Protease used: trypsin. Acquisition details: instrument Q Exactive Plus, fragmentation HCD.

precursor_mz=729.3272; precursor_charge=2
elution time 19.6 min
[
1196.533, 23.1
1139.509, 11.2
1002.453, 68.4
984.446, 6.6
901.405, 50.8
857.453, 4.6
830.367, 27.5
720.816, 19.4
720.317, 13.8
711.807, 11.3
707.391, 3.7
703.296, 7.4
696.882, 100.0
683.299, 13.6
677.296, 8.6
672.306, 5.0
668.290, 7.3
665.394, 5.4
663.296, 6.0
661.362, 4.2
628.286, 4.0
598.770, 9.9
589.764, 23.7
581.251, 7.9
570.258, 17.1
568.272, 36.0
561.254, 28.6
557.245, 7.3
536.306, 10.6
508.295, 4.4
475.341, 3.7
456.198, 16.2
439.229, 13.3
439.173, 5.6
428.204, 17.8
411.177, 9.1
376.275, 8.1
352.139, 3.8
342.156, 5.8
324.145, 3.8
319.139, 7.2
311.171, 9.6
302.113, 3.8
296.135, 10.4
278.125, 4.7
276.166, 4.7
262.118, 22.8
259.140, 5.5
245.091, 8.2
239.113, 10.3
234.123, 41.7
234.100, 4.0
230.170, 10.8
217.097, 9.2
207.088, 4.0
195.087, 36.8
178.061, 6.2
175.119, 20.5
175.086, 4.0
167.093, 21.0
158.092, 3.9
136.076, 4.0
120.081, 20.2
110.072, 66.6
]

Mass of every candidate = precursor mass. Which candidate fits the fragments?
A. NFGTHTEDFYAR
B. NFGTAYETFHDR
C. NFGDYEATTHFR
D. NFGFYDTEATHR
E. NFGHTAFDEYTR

Answer: E (NFGHTAFDEYTR). Matched b and y ions stand at 10 for A, 8 for B, 8 for C, 8 for D and 18 for E.

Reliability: 99%
Assigned peaks: 110.072 = immonium H | 120.081 = immonium F | 136.076 = immonium Y | 158.092 = y1-NH3 | 167.093 = int GH-CO | 175.119 = y1 | 195.087 = int GH | 234.123 = a2 | 239.113 = int HT | 245.091 = b2-NH3 | 259.140 = y2-NH3 | 262.118 = b2 | 276.166 = y2 | 278.125 = int GHT-H2O | 296.135 = int GHT | 302.113 = b3-NH3 | 319.139 = b3 | 342.156 = int FGH | 428.204 = a4 | 439.173 = b4-NH3 | 439.229 = y3 | 456.198 = b4 | 557.245 = b5 | 561.254 = y9-H2O²⁺ | 568.272 = y4 | 570.258 = y9²⁺ | 589.764 = y10-H2O²⁺ | 598.770 = y10²⁺ | 628.286 = b6 | 663.296 = y11-H2O²⁺ | 672.306 = y11²⁺ | 683.299 = y5 | 720.317 = p-H2O²⁺ | 720.816 = p-NH3²⁺ | 830.367 = y6 | 901.405 = y7 | 984.446 = y8-H2O | 1002.453 = y8 | 1139.509 = y9 | 1196.533 = y10